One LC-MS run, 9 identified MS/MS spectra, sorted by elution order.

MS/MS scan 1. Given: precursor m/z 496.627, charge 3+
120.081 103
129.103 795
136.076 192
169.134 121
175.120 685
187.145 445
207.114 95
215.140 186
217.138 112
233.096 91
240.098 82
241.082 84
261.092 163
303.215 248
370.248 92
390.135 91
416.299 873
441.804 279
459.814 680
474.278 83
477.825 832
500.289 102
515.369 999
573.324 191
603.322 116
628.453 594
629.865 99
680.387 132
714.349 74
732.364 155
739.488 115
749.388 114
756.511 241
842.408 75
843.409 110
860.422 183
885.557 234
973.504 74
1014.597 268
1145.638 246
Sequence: KTIMEEQLVLKR
ID confidence: almost certain, 99%
From protein: Complex I assembly factor ACAD9, mitochondrial (ACAD9, Q9H845)
Measured neutral mass: 1486.859 Da
Order not fixed by the main ion series: none
Fragment assignments:
  175.12 y1
  303.22 y2
  416.30 y3
  515.37 y4
  628.45 y5
  756.51 y6
  885.56 y7
  1014.60 y8
  1145.64 y9
  573.32 y9^2
  629.87 y10^2
  680.39 y11^2
  474.28 b4
  603.32 b5
  732.36 b6
  860.42 b7
  973.50 b8
  739.49 y6-NH3
  370.25 y6-NH3^2
  714.35 b6-H2O
  842.41 b7-H2O
  187.15 TI-CO internal
  215.14 TI internal
  233.10 ME-CO internal
  261.09 ME internal
  390.14 MEE internal

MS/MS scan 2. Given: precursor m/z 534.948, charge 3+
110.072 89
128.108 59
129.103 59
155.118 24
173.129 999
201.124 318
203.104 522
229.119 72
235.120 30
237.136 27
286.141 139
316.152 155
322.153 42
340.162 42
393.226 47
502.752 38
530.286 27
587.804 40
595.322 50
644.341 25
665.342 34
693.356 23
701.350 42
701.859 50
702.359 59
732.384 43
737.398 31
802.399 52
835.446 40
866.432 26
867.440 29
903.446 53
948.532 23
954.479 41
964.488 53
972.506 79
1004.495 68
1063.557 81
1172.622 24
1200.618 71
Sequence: TVDLGLTGNHGVVHPS
ID confidence: almost certain, 99%
From protein: Complex I assembly factor ACAD9, mitochondrial (ACAD9, Q9H845)
Measured neutral mass: 1601.822 Da
Order not fixed by the main ion series: T1-V2, G5-L6, G8-N9, G11-V13, P15-S16
Fragment assignments:
  203.10 y2
  340.16 y3
  595.32 y6
  732.38 y7
  903.45 y9
  1004.50 y10
  502.75 y10^2
  587.80 y12^2
  644.34 y13^2
  701.86 y14^2
  201.12 b2
  316.15 b3
  322.15 y3-H2O
  173.13 a2
  229.12 DL internal
  235.12 HP internal
  237.14 VH internal
  286.14 DLG internal
  393.23 HGVV internal
  110.07 H immonium
  702.36 y14^2 iso1

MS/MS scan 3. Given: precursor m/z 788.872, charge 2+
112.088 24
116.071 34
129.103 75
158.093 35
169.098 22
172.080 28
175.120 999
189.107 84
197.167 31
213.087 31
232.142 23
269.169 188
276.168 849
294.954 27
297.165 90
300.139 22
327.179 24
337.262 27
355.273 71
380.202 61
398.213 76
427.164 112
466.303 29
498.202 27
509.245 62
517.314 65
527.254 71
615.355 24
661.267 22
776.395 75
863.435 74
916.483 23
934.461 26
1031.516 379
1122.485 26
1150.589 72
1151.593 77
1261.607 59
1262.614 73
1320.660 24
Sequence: [Acetyl]-C[Carbamidomethyl]LTEPASGSDAASIR
ID confidence: almost certain, 99%
From protein: Complex I assembly factor ACAD9, mitochondrial (ACAD9, Q9H845)
Measured neutral mass: 1575.729 Da
Order not fixed by the main ion series: C1-L2, T3-E4, G8-D10, A11-I14
Fragment assignments:
  175.12 y1
  517.31 y5
  776.40 y8
  863.44 y9
  934.46 y10
  1031.52 y11
  1261.61 y13
  158.09 y1-NH3
  169.10 PA internal
  112.09 R-NH3 immonium
  1262.61 y13 iso1

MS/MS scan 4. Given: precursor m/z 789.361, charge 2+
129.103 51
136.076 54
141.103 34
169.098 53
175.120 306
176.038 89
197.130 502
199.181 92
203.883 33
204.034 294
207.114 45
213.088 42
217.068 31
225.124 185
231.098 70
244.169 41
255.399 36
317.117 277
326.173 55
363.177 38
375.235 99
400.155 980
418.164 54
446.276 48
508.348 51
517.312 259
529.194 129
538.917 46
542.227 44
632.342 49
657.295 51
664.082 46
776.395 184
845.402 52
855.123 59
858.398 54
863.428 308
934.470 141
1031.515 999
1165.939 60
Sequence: [Carbamyl]-C[Carbamidomethyl]LTEPASGSDAASIR
ID confidence: highly likely, 90%
From protein: Complex I assembly factor ACAD9, mitochondrial (ACAD9, Q9H845)
Measured neutral mass: 1576.707 Da
Order not fixed by the main ion series: C1-E4, G8-S9, S13-I14
Fragment assignments:
  175.12 y1
  375.24 y3
  446.28 y4
  517.31 y5
  632.34 y6
  776.40 y8
  863.43 y9
  934.47 y10
  1031.52 y11
  141.10 PA-CO internal
  169.10 PA internal
  213.09 TE-H2O internal
  231.10 TE internal

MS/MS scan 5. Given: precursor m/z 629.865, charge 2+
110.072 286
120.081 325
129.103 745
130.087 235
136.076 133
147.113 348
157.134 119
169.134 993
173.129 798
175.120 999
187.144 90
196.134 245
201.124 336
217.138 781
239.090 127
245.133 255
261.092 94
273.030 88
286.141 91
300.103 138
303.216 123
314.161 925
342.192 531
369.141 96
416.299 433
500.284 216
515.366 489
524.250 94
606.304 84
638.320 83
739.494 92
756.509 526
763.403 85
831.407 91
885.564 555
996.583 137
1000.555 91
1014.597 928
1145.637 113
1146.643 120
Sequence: IMEEQLVLKR
ID confidence: almost certain, 99%
From protein: Complex I assembly factor ACAD9, mitochondrial (ACAD9, Q9H845)
Measured neutral mass: 1257.715 Da
Order not fixed by the main ion series: Q5-L6
Fragment assignments:
  175.12 y1
  303.22 y2
  416.30 y3
  515.37 y4
  756.51 y6
  1014.60 y8
  1145.64 y9
  245.13 b2
  996.58 y8-H2O
  217.14 a2
  261.09 ME internal
  1146.64 y9 iso1

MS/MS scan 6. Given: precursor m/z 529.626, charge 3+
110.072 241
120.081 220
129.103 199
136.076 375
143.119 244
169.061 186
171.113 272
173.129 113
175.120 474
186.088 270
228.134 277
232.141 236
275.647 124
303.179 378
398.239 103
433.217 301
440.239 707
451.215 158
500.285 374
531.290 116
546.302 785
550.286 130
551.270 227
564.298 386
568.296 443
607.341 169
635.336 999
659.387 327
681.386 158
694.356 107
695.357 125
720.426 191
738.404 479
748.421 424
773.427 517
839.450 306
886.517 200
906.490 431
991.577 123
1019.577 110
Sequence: RMYIALTGLQHAGR
ID confidence: almost certain, 99%
From protein: Complex I assembly factor ACAD9, mitochondrial (ACAD9, Q9H845)
Measured neutral mass: 1585.856 Da
Order not fixed by the main ion series: R1-Y3
Fragment assignments:
  175.12 y1
  232.14 y2
  303.18 y3
  440.24 y4
  568.30 y5
  681.39 y6
  738.40 y7
  839.45 y8
  451.22 b3
  564.30 b4
  635.34 b5
  748.42 b6
  906.49 b8
  1019.58 b9
  551.27 y5-NH3
  607.34 a5
  720.43 a6
  991.58 a9
  143.12 GL-CO internal
  171.11 GL internal
  110.07 H immonium
  136.08 Y immonium

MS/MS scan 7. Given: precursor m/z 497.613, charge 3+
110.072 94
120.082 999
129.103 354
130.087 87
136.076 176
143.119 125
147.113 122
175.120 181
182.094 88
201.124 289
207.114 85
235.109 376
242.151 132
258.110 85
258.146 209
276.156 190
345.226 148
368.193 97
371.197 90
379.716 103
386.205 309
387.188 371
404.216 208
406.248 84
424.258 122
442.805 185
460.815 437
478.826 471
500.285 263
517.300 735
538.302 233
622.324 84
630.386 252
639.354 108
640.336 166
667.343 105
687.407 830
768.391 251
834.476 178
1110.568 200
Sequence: [Carbamyl]-KRLSEFGLIQEK
ID confidence: highly likely, 90%
From protein: Complex I assembly factor ACAD9, mitochondrial (ACAD9, Q9H845)
Measured neutral mass: 1489.817 Da
Order not fixed by the main ion series: K1-E5
Fragment assignments:
  147.11 y1
  276.16 y2
  404.22 y3
  517.30 y4
  630.39 y5
  687.41 y6
  834.48 y7
  129.10 y1-H2O
  130.09 y1-NH3
  258.15 y2-H2O
  386.21 y3-H2O
  387.19 y3-NH3
  639.35 b5-H2O
  201.12 LS internal
  242.15 IQ internal
  258.11 QE internal
  371.20 IQE internal
  120.08 F immonium

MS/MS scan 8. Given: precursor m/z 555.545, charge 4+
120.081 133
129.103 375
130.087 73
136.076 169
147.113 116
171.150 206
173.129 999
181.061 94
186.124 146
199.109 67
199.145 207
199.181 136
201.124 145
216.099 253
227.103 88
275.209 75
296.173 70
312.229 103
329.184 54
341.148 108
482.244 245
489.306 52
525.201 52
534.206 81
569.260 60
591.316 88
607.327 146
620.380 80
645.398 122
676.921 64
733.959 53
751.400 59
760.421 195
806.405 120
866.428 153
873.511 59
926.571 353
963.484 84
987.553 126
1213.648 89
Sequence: SLSQLDKYAPENLDEQIKK
ID confidence: highly likely, 90%
From protein: Complex I assembly factor ACAD9, mitochondrial (ACAD9, Q9H845)
Measured neutral mass: 2218.151 Da
Order not fixed by the main ion series: S1-L2, S3-A9, P10-E11, E15-I17
Fragment assignments:
  147.11 y1
  275.21 y2
  645.40 y5
  760.42 y6
  873.51 y7
  987.55 y8
  1213.65 y10
  607.33 y10^2
  201.12 b2
  129.10 y1-H2O
  130.09 y1-NH3
  173.13 a2
  329.18 LSQ internal
  341.15 PEN internal
  569.26 PENLD internal
  136.08 Y immonium

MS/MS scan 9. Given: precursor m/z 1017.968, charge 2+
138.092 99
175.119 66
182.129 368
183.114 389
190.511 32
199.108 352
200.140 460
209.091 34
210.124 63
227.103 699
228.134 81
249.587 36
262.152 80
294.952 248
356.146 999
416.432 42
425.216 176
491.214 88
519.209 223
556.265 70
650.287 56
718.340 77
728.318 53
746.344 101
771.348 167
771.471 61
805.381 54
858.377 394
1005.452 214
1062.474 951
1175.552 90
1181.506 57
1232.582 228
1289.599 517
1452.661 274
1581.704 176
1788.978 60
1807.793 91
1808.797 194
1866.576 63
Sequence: QVPEEYGGLGFSNTMYSR
ID confidence: almost certain, 99%
From protein: Complex I assembly factor ACAD9, mitochondrial (ACAD9, Q9H845)
Measured neutral mass: 2033.921 Da
Order not fixed by the main ion series: Q1-V2, P3-E4, N13-T14
Fragment assignments:
  175.12 y1
  262.15 y2
  425.22 y3
  556.27 y4
  771.35 y6
  858.38 y7
  1005.45 y8
  1062.47 y9
  1175.55 y10
  1232.58 y11
  1289.60 y12
  1452.66 y13
  1581.70 y14
  1807.79 y16
  228.13 b2
  746.34 b6
  210.12 b2-H2O
  728.32 b6-H2O
  200.14 a2
  718.34 a6
  199.11 PE-CO internal
  209.09 PE-H2O internal
  227.10 PE internal
  356.15 PEE internal
  519.21 PEEY internal
  1808.80 y16 iso1

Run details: The sample was prepared from Homo sapiens. For these spectra the fragmentation method was HCD.